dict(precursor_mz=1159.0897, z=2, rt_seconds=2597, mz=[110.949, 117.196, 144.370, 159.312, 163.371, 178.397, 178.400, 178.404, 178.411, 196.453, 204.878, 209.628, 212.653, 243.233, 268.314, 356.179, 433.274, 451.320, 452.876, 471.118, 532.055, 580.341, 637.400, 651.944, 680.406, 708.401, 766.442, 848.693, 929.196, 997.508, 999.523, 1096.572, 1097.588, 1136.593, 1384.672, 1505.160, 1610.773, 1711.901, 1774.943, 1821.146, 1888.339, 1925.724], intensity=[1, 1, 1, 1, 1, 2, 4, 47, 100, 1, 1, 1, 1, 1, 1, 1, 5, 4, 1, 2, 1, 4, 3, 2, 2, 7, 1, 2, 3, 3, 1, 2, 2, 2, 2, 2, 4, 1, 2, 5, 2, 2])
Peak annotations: y1 +K[+304.2071] = 451.32, y2 +W = 637.40, y3 +E = 766.44, y5 +C[+57.0215]A = 997.51, y6 +V = 1096.57, y8 +C[+57.0215]Q = 1384.67, b1 +[+304.2071]-Q = 433.27, b2 +F = 580.34, b3 +Q = 708.40, a3 = 680.41
Rank 1: [+304.2071]-QFQPQC[+57.0215]QVC[+57.0215]AEWK[+304.2071]
Confidence: 90%
Modified residues: a TMTpro tag on the N-terminus, carbamidomethylation on C6, carbamidomethylation on C9 and a TMTpro tag on K13
Formula: C90[13C]14H159N23[15N]4O28S2
Error: +0.3 ppm
Share of listed intensity explained: 14%
Source protein: Uncharacterized protein CXorf38 (CXorf38, Q8TB03)
Organism: Homo sapiens
Neutral mass: 2316.165 Da

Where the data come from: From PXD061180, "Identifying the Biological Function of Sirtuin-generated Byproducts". The sample was obtained from Homo sapiens. Recorded for this sample: strain: HCT116; material: cell lysate; extract: soluble fraction after 48-58 °C heat gradient; multiplexed treatments: water control, O-acetyl-ADP-ribose, ADP-ribose, nicotinamide, NAD, AMP (1 mM each). The sample was digested using trypsin. Setup: Orbitrap Fusion Lumos, HCD.